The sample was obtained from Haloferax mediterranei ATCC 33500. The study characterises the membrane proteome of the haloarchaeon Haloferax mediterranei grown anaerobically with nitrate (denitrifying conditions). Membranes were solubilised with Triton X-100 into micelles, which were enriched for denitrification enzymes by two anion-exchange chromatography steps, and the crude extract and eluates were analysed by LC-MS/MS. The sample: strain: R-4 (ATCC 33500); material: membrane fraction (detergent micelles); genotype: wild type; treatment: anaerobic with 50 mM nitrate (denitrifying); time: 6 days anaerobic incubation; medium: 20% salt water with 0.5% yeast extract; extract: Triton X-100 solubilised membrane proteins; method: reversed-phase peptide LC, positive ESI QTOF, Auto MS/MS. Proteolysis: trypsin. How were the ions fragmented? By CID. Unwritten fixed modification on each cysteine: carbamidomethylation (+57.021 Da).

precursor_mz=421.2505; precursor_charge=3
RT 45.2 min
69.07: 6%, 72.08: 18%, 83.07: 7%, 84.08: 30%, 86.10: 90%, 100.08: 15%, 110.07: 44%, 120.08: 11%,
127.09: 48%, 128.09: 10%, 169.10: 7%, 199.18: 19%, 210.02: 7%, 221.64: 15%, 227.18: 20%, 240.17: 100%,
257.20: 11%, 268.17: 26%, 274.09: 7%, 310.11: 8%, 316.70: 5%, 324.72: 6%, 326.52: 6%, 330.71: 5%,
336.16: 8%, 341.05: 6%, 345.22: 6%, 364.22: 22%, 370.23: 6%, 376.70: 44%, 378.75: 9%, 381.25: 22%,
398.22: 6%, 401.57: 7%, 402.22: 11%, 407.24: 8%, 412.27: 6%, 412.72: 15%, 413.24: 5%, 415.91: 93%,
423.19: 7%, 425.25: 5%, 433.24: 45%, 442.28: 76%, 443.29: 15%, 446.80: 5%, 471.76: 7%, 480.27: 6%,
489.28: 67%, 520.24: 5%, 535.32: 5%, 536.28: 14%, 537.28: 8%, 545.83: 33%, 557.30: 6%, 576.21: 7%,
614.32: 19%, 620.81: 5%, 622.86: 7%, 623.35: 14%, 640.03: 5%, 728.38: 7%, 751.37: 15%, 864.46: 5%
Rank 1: K[Carbamyl]LIIHGDPGIR
ID confidence: 0.70
Close rivals: [Carbamyl]-KLIIHGDPGIR 0.20
Precursor neutral mass: 1260.730 Da
Peak annotations (best match): [(345.22, "y3"), (442.28, "y4"), (221.64, "y4++"), (557.30, "y5"), (614.32, "y6"), (751.37, "y7"), (864.46, "y8"), (489.28, "y9++"), (545.83, "y10++"), (324.72, "b5++"), (425.25, "y4-NH3"), (480.27, "y9-H2O++"), (268.17, "b2-NH3"), (381.25, "b3-NH3"), (402.22, "b7-NH3++"), (535.32, "b10-H2O++"), (257.20, "a2"), (310.11, "int(HGD)"), (86.10, "imm(L/I)"), (110.07, "imm(H)")]